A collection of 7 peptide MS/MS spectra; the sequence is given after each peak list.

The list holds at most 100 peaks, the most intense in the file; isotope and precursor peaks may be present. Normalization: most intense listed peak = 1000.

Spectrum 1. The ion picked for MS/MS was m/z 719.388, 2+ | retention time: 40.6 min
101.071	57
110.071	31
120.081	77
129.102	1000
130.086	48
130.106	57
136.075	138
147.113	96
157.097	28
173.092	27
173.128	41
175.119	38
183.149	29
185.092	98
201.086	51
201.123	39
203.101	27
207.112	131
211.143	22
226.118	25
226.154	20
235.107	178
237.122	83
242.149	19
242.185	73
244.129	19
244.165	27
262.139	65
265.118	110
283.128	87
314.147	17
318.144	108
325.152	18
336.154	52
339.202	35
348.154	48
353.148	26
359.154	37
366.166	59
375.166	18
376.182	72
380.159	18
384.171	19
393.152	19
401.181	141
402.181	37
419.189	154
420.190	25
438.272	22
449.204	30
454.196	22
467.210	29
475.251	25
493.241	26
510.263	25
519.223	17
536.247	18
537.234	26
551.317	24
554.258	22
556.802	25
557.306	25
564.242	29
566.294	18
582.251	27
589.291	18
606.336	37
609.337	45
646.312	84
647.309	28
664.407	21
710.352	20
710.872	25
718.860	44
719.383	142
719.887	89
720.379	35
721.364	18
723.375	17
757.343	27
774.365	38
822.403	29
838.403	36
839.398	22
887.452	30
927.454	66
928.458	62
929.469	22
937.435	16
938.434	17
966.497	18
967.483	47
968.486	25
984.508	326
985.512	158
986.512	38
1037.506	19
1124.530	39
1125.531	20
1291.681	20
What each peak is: 147.113 = y1, 262.139 = y2, 376.182 = y3, 475.251 = y4, 589.291 = y5, 646.312 = y6, 774.365 = y7, 887.452 = y8, 984.508 = y9, 556.802 = y10^2+, 551.317 = b5, 664.407 = b6, 1291.681 = b12, 129.102 = y1-H2O, 130.086 = y1-NH3, 244.129 = y2-H2O, 359.154 = y3-NH3, 757.343 = y7-NH3, 966.497 = y9-H2O, 967.483 = y9-NH3, 185.092 = a2, 710.872 = parent-NH3^2+, 719.383 = parent^2+, 339.202 = int. PLQ, 510.263 = int. PLQGN, 609.337 = int. PLQGNV, 101.071 = Imm-Q, 130.106 = y1-H2O isotope, 557.306 = y10^2+ isotope, 719.887 = parent^2+ isotope, 968.486 = y9-NH3 isotope, 985.512 = y9 isotope, 986.512 = y9 2nd isotope
Call: [Gln->pyro-Glu]-QTLKPLQGNVNDK
Match probability: 0.99
PTMs: cyclisation to pyroglutamate on the N-terminus
Formula: C62H104N18O21
Protein's organism: Drosophila melanogaster

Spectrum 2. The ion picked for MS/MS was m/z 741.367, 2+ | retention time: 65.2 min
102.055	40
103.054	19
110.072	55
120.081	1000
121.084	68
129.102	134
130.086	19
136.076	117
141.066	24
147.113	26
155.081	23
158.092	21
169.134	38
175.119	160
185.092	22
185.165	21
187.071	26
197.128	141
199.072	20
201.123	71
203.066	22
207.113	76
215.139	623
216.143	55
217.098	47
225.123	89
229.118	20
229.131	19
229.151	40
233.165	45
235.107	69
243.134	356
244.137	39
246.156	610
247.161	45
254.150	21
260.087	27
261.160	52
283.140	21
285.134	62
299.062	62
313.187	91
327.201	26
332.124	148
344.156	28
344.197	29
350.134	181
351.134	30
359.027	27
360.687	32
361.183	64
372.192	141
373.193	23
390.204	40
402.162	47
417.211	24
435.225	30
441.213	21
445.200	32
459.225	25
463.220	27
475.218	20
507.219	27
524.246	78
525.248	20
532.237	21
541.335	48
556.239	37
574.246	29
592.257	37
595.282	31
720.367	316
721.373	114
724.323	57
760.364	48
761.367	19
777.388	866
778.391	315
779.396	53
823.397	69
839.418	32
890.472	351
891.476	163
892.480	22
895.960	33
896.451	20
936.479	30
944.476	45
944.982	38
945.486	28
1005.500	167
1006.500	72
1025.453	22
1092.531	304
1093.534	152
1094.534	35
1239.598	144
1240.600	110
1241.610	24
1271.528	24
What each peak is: 175.119 = y1, 246.156 = y2, 361.183 = y3, 524.246 = y4, 720.367 = y6, 360.687 = y6^2+, 777.388 = y7, 890.472 = y8, 1005.500 = y9, 1092.531 = y10, 1239.598 = y11, 243.134 = b2, 390.204 = b3, 592.257 = b5, 158.092 = y1-NH3, 229.131 = y2-NH3, 344.156 = y3-NH3, 507.219 = y4-NH3, 760.364 = y7-NH3, 225.123 = b2-H2O, 372.192 = b3-H2O, 459.225 = b4-H2O, 574.246 = b5-H2O, 102.055 = a1, 215.139 = a2, 155.081 = int. GP, 169.134 = int. PV-CO, 187.071 = int. DA, 197.128 = int. PV, 201.123 = int. DI-CO, 203.066 = int. SD, 207.113 = int. FS-CO, 217.098 = int. FS-H2O, 229.118 = int. DI, 233.165 = int. LF-CO, 235.107 = int. FS, 254.150 = int. GPV, 261.160 = int. LF, 332.124 = int. FSD-H2O, 350.134 = int. FSD, 417.211 = int. GPVY, 463.220 = int. LFSD, 475.218 = int. PVYD, 120.081 = Imm-F, 136.076 = Imm-Y, 121.084 = Imm-F isotope, 216.143 = a2 isotope, 244.137 = b2 isotope, 247.161 = y2 isotope, 351.134 = int. FSD isotope, 373.193 = b3-H2O isotope, 525.248 = y4 isotope, 721.373 = y6 isotope, 761.367 = y7-NH3 isotope, 778.391 = y7 isotope, 779.396 = y7 2nd isotope, 891.476 = y8 isotope, 892.480 = y8 2nd isotope, 1006.500 = y9 isotope, 1093.534 = y10 isotope, 1094.534 = y10 2nd isotope, 1240.600 = y11 isotope, 1241.610 = y11 2nd isotope
Call: ELFSDIGPVYDAR
Match probability: 0.99
PTMs: none
Formula: C67H100N16O22

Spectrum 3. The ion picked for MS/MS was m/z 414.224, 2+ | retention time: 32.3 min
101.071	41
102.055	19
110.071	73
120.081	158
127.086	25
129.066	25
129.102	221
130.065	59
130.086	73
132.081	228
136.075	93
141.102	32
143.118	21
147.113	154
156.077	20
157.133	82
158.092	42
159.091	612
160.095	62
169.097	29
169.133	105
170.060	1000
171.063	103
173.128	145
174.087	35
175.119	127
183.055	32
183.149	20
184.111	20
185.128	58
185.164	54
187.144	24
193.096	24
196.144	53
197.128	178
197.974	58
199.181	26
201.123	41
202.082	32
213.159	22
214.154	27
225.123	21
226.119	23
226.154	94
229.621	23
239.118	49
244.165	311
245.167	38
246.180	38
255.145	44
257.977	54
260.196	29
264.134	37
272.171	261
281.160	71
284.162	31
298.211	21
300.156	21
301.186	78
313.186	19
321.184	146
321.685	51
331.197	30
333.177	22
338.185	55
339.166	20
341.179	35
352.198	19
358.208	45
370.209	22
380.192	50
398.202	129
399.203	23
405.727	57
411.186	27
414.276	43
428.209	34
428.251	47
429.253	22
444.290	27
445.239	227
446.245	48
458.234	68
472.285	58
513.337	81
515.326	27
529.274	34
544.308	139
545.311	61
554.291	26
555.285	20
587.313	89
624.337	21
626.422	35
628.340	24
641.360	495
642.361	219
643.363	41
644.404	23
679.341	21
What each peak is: 147.113 = y1, 244.165 = y2, 358.208 = y3, 445.239 = y4, 544.308 = y5, 641.360 = y6, 321.184 = y6^2+, 129.102 = y1-H2O, 130.086 = y1-NH3, 226.154 = y2-H2O, 341.179 = y3-NH3, 428.209 = y4-NH3, 624.337 = y6-NH3, 284.162 = int. PVS, 398.202 = int. PVSN, 159.091 = Imm-W, 160.095 = Imm-W isotope, 245.167 = y2 isotope, 321.685 = y6^2+ isotope, 399.203 = int. PVSN isotope, 446.245 = y4 isotope, 545.311 = y5 isotope, 642.361 = y6 isotope, 643.363 = y6 2nd isotope
Call: WPVSNPK
Match probability: 0.99
PTMs: none
Formula: C39H58N10O10
Protein's organism: Drosophila melanogaster

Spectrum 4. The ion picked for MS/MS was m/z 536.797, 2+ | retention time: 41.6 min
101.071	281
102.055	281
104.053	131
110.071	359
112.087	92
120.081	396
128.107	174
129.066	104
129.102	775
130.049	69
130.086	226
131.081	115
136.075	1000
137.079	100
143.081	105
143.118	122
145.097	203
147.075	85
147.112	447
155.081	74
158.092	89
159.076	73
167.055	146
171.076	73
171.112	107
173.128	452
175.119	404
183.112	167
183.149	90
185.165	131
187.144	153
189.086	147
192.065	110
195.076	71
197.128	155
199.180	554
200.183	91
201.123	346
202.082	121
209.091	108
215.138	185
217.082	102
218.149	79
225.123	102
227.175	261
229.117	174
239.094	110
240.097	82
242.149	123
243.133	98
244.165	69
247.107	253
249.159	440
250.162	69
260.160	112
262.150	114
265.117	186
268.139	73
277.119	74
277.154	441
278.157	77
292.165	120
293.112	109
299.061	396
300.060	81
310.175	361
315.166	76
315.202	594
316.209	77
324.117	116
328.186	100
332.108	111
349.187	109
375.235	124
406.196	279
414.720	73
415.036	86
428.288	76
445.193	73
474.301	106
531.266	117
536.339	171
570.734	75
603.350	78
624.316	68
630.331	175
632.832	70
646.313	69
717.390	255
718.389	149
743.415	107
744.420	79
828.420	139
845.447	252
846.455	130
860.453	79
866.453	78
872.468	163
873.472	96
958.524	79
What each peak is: 147.112 = y1, 218.149 = y2, 315.202 = y3, 428.288 = y4, 872.468 = y8, 201.123 = b2, 129.102 = y1-H2O, 130.086 = y1-NH3, 183.112 = b2-H2O, 173.128 = a2, 260.160 = a3, 102.055 = Imm-E, 873.472 = y8 isotope
Call: VTSEDLLPAK
Match probability: 0.99
PTMs: none
Formula: C47H81N11O17
Protein's organism: Drosophila melanogaster

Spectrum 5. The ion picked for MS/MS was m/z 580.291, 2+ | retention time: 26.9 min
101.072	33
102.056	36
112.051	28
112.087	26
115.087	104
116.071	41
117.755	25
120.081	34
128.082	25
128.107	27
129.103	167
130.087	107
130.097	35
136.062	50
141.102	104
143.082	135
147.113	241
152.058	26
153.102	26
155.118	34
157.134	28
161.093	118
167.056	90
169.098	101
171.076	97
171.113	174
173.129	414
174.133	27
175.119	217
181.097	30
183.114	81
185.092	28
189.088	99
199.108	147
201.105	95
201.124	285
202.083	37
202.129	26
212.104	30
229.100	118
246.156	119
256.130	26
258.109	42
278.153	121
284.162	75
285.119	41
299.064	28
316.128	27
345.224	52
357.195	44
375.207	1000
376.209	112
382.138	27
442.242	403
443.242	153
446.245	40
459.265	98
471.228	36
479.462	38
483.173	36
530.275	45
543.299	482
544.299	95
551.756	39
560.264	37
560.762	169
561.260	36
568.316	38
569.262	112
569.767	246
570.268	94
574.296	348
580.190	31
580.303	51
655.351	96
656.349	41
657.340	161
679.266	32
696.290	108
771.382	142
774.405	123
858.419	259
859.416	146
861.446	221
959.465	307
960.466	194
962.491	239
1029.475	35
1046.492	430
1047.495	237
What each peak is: 147.113 = y1, 278.153 = y2, 375.207 = y3, 446.245 = y4, 543.299 = y5, 657.340 = y6, 771.382 = y7, 858.419 = y8, 959.465 = y9, 1046.492 = y10, 201.124 = b2, 129.103 = y1-H2O, 130.087 = y1-NH3, 357.195 = y3-H2O, 471.228 = y9-H2O^2+, 1029.475 = y10-NH3, 183.114 = b2-H2O, 284.162 = b3-H2O, 173.129 = a2, 141.102 = int. PA-CO, 161.093 = int. ST-CO, 169.098 = int. PA, 171.076 = int. ST-H2O, 189.088 = int. ST, 201.105 = int. PM-CO, 202.083 = int. SN, 212.104 = int. NP, 229.100 = int. PM, 316.128 = int. SNN, 174.133 = a2 isotope, 202.129 = b2 isotope, 376.209 = y3 isotope, 544.299 = y5 isotope, 859.416 = y8 isotope, 960.466 = y9 isotope, 1047.495 = y10 isotope
Call: ISTSNNPAPMK
Match probability: 0.99
PTMs: none
Formula: C48H82N14O17S
Protein's organism: Drosophila melanogaster

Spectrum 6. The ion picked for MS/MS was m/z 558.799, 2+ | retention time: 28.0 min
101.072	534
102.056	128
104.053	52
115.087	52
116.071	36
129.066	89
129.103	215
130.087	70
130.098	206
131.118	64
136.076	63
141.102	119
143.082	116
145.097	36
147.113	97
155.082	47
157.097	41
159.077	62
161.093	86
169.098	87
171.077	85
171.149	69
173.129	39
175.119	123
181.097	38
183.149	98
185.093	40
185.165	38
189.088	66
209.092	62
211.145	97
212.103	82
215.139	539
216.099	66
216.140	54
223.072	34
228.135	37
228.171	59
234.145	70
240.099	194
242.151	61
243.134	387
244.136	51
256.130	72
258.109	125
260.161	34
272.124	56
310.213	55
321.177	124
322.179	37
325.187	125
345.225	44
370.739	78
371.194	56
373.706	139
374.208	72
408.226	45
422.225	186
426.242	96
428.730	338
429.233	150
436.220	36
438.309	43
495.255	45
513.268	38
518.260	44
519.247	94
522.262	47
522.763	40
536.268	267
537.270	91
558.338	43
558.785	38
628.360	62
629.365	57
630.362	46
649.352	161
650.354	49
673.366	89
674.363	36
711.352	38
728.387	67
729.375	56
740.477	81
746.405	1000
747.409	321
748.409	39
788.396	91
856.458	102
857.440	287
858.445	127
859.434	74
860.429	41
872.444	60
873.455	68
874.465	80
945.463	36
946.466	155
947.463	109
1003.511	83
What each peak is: 147.113 = y1, 234.145 = y2, 321.177 = y3, 422.225 = y4, 536.268 = y5, 649.352 = y6, 746.405 = y7, 373.706 = y7^2+, 874.465 = y8, 1003.511 = y9, 243.134 = b2, 371.194 = b3, 129.103 = y1-H2O, 130.087 = y1-NH3, 518.260 = y5-H2O, 519.247 = y5-NH3, 729.375 = y7-NH3, 856.458 = y8-H2O, 857.440 = y8-NH3, 428.730 = y8-H2O^2+, 215.139 = a2, 161.093 = int. TS-CO, 171.077 = int. TS-H2O, 183.149 = int. PL-CO, 189.088 = int. TS, 211.145 = int. PL, 216.099 = int. NT, 228.135 = int. LN, 240.099 = int. EQ-H2O, 258.109 = int. EQ, 325.187 = int. PLN, 513.268 = int. PLNTS, 101.072 = Imm-Q, 102.056 = Imm-E, 216.140 = a2 isotope, 244.136 = b2 isotope, 322.179 = y3 isotope, 374.208 = y7^2+ isotope, 429.233 = y8-H2O^2+ isotope, 537.270 = y5 isotope, 650.354 = y6 isotope, 747.409 = y7 isotope, 748.409 = y7 2nd isotope, 858.445 = y8-NH3 isotope
Call: IEQPLNTSSK
Match probability: 0.99
PTMs: none
Formula: C47H81N13O18
Protein's organism: Drosophila melanogaster

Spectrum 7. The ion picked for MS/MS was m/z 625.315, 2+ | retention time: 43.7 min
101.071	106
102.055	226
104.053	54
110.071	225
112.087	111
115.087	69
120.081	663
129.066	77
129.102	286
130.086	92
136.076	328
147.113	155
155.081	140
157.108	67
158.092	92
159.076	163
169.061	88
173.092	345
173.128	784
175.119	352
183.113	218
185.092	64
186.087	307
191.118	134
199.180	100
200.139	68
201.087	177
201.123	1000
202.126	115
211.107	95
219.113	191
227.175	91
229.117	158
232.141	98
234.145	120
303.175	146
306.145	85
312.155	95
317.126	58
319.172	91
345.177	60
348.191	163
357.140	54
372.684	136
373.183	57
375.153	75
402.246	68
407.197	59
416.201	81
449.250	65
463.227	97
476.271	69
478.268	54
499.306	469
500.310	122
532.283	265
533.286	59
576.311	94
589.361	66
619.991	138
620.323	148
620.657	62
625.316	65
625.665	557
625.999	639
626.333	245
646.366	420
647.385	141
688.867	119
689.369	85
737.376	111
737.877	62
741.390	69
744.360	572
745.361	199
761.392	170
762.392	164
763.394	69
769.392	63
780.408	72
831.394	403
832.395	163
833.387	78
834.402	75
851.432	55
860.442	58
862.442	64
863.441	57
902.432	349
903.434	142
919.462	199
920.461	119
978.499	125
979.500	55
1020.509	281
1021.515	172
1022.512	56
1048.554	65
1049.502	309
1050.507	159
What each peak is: 175.119 = y1, 232.141 = y2, 319.172 = y3, 532.283 = y5, 744.360 = y7, 372.684 = y7^2+, 831.394 = y8, 416.201 = y8^2+, 902.432 = y9, 1049.502 = y10, 201.123 = b2, 348.191 = b3, 157.108 = y1-H2O, 158.092 = y1-NH3, 407.197 = y8-H2O^2+, 183.113 = b2-H2O, 173.128 = a2, 625.316 = parent^2+, 306.145 = int. FAS, 112.087 = Imm-R-NH3, 120.081 = Imm-F, 202.126 = b2 isotope, 373.183 = y7^2+ isotope, 533.286 = y5 isotope, 745.361 = y7 isotope, 832.395 = y8 isotope, 903.434 = y9 isotope, 1050.507 = y10 isotope
Call: SIFASPDNVSGR
Match probability: 0.99
PTMs: none
Formula: C53H84N16O19
Protein's organism: Drosophila melanogaster

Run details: The sample was prepared from Drosophila melanogaster. Peptides were produced with trypsin as the protease. Measured on Q Exactive (HCD).